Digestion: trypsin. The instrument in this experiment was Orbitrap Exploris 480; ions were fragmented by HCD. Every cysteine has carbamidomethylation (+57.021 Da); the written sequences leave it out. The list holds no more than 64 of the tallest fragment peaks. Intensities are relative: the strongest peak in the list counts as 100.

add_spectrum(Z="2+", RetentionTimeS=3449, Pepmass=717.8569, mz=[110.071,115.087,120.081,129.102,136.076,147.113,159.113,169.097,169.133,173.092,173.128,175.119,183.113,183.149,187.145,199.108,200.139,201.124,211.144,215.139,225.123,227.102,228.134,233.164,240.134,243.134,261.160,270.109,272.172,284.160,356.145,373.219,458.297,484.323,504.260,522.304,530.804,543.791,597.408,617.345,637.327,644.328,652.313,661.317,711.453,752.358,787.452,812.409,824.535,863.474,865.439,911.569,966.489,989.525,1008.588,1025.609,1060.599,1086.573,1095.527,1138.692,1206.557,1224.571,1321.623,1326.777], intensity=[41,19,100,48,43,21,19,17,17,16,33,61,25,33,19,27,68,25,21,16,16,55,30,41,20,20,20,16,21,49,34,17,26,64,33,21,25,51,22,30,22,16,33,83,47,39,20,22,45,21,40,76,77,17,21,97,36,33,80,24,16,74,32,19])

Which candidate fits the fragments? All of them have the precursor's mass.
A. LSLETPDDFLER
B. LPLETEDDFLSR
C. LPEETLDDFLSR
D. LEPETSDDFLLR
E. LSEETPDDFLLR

Selected: C, LPEETLDDFLSR. Compare the matched b and y ions: 4 for A, 8 for B, 11 for C, 7 for D and 4 for E.

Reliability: 99%
Interpreted peaks:
120.08 Imm-F
661.32 y11++
1095.53 y9
966.49 y8
1224.57 y10
175.12 y1
865.44 y7
752.36 y6
356.15 internal PEE
652.31 y11-H2O++
183.15 a2
1321.62 y11
637.33 y5
211.14 b2
522.30 y4
1206.56 y10-H2O